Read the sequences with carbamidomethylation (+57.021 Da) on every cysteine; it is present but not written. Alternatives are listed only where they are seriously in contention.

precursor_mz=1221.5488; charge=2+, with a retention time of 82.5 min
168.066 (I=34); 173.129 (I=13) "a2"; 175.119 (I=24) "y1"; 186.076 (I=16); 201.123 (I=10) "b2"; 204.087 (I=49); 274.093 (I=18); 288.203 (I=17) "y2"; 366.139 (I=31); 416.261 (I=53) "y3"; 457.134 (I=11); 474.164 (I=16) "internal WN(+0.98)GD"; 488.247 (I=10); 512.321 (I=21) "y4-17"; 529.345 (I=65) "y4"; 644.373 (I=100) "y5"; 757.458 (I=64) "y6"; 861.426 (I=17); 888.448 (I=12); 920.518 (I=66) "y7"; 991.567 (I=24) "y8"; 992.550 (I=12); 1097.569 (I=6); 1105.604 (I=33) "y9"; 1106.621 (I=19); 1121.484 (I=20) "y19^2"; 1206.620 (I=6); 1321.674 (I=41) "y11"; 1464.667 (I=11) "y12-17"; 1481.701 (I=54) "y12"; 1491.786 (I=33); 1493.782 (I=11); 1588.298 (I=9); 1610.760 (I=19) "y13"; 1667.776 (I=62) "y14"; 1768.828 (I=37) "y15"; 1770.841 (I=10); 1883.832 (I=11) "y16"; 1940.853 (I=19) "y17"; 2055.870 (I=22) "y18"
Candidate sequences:
1. SLWN(+0.98)GDTGECTDNAYIDIQLR: confident, 98%
PTMs: deamidation on N4
Precursor error: +1.0 ppm
Backbone bonds with an ion: 18 of 20
Species: Homo sapiens

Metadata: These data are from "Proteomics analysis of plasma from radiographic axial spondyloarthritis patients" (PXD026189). The sample material stems from Homo sapiens. Peptides were produced with trypsin as the protease. For these measurements the instrument was Q Exactive HF.